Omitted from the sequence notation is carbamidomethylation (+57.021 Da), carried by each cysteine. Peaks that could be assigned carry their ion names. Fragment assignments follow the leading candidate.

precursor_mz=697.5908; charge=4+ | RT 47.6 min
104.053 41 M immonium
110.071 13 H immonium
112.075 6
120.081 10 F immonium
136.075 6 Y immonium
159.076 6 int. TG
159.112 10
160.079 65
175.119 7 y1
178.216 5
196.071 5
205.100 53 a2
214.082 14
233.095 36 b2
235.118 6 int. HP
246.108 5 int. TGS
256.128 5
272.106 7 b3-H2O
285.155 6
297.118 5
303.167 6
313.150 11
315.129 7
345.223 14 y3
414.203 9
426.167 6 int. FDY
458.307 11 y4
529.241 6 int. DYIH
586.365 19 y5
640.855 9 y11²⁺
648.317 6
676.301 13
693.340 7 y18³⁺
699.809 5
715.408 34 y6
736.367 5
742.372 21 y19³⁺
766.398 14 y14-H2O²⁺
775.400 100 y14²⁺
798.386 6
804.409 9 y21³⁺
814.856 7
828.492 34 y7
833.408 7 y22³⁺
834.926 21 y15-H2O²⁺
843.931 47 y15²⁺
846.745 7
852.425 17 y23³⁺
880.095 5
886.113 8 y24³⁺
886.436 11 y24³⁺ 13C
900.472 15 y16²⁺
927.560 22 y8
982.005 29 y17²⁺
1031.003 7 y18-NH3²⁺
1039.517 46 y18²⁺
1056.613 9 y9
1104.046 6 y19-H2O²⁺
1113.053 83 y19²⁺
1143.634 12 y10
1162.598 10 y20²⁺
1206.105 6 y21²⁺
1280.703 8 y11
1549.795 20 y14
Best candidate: MTGSSVFDYIHPGDHSEVLEQLGLR
Estimated confidence: firm
Mods: none | Precursor mass error: +0.3 ppm

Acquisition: Synthetic tryptic peptides representing human proteins were made in pools of about 1,000 peptides and measured by LC-MS/MS. Runs differ by peptide pool and by fragmentation method (HCD, CID, ETD, EThCD), to build a spectral library for deep-learning spectrum prediction. The sample: run type: standard; material: synthetic tryptic peptide pool. Instrument used: Orbitrap Fusion ETD. Fragmentation used: HCD. No biological sample was used; the peptides were synthesised.